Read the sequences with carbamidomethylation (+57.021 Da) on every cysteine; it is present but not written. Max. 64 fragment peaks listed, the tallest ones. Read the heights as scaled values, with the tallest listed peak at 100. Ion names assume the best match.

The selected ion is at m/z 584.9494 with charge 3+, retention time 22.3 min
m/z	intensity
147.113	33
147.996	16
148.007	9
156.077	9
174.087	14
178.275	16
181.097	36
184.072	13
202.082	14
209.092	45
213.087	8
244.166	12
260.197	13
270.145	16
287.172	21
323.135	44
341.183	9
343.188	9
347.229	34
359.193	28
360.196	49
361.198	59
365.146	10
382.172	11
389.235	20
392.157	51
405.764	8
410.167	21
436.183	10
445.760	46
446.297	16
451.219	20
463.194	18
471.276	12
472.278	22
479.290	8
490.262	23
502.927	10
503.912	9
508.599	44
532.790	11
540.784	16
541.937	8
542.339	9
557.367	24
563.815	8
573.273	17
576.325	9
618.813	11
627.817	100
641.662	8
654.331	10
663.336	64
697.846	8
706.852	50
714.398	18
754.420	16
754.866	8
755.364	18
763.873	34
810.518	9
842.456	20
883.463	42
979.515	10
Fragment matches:
147.11 → y1
260.20 → y2
347.23 → y3
446.30 → y4
714.40 → y6
842.46 → y7
979.52 → y8
490.26 → y8^2
540.78 → y9^2
627.82 → y11^2
663.34 → y12^2
706.85 → y13^2
763.87 → y14^2
541.94 → y15^3
618.81 → y11-18^2
654.33 → y12-18^2
697.85 → y13-18^2
754.87 → y14-18^2
755.36 → y14-17^2
209.09 → b2-18
323.14 → b3-18
410.17 → b4-18
174.09 → internal NS-28
184.07 → internal NS-18
202.08 → internal NS
Sequence: EPNSASSTHQMHVSLK - 0.99
Elemental formula: C72H117N23O26S
Monoisotopic mass: 1751.8261 Da
Explained intensity: 46%
Backbone bonds with an ion: 13 of 15
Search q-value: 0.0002
Protein: Outer kinetochore KNL1 complex subunit KNL1 (KNL1, Q8NG31)
Taxon: Homo sapiens
Observed mass: 1751.826 Da

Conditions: Organisms in this study: Homo sapiens and Mus musculus. Sample conditions: genotype: JMJD5 catalytically dead mutant. The enzyme used for digestion was trypsin. The instrument in this experiment was Orbitrap Fusion Lumos; ions were fragmented by HCD.